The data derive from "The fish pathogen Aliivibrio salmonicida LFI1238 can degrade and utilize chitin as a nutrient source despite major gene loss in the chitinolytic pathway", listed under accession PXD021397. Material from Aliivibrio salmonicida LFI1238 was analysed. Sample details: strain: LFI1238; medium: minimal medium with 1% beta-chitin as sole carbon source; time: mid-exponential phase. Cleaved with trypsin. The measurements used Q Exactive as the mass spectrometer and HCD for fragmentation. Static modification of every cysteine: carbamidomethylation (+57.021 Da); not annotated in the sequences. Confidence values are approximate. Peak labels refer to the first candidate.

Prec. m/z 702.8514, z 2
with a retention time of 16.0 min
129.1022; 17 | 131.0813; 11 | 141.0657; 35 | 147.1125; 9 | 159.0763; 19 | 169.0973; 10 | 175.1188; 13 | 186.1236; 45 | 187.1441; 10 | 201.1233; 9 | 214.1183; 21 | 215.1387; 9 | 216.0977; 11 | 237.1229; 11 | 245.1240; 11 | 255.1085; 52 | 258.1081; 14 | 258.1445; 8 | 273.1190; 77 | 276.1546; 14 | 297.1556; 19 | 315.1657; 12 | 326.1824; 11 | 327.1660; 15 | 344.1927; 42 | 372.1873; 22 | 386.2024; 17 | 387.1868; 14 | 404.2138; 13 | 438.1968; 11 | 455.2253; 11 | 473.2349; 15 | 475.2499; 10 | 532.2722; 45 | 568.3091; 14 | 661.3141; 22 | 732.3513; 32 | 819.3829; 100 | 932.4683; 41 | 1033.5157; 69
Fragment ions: y1-H2O 129.1022 | a2 131.0813 | b2-H2O 141.0657 | y1 147.1125 | b2 159.0763 | internal NV-CO 186.1236 | internal TI-CO 187.1441 | internal VT 201.1233 | internal NV 214.1183 | internal TI 215.1387 | internal TN 216.0977 | a3 245.1240 | b3-H2O 255.1085 | internal QE 258.1081 | y2-H2O 258.1445 | b3 273.1190 | y2 276.1546 | internal TNV-H2O 297.1556 | internal TNV 315.1657 | a4 344.1927 | b4 372.1873 | y3-H2O 386.2024 | y3-NH3 387.1868 | y3 404.2138 | b5-H2O 455.2253 | b5 473.2349 | y4 475.2499 | y5 532.2722 | b6-H2O 568.3091 | y6 661.3141 | y7 732.3513 | y8 819.3829 | y9 932.4683 | y10 1033.5157
Top candidate: GTNVTISAEGAQEK (prob. 0.99)
Calculated mass: 1403.6892 Da
Mass error: -0.7 ppm
Intensity explained: 92%
Backbone bonds with an ion: 12 of 13
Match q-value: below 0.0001
Observed mass: 1403.688 Da
Order not fixed by the main ion series: G1-T2